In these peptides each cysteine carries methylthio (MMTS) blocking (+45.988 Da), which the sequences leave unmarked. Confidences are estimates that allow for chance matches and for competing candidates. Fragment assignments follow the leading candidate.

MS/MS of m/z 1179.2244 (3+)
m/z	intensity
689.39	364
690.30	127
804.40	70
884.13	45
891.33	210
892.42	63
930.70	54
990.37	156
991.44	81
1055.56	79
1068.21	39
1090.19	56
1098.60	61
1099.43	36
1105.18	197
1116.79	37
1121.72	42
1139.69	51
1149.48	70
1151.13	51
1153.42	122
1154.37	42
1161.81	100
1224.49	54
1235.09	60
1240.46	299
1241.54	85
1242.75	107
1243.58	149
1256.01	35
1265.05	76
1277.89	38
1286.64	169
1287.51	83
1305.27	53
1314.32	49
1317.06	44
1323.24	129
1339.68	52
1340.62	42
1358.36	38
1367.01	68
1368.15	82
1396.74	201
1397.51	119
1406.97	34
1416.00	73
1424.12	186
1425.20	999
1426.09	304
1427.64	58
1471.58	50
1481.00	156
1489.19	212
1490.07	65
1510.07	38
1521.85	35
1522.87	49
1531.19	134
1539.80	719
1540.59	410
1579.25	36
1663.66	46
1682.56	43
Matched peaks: 689.39 = y6 | 690.30 = y6 13C | 804.40 = y7 | 891.33 = y8 | 892.42 = y8 13C | 990.37 = y9 | 1055.56 = b20 2+ | 1105.18 = y20 2+ | 1153.42 = y10 | 1154.37 = y10 13C | 1161.81 = y21 2+ | 1240.46 = y11 | 1241.54 = y11 13C | 1243.58 = y22 2+ | 1286.64 = y23 2+ | 1323.24 = b25 2+ | 1339.68 = y12 | 1340.62 = y12 13C | 1368.15 = y24 2+ | 1396.74 = y25 2+ | 1424.12 = b27 2+ | 1425.20 = y26 2+ | 1489.19 = y27 2+ | 1531.19 = y28-NH3 2+ or y28-H2O 2+ | 1539.80 = y28 2+ | 1579.25 = b30 2+
Candidate peptides:
1. TADGITQGGYSYIDAYGLLQSVSYVSDPVNGFR plus a sodium ion in place of a proton (+21.982 Da), site not determined | good
Species: Bemisia tabaci

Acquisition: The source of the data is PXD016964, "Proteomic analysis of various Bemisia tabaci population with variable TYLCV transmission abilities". Material from Bemisia tabaci was analysed. Digestion enzyme: trypsin. For these measurements the instrument was LTQ Orbitrap Velos. Fragment tolerance: 0.5 m/z.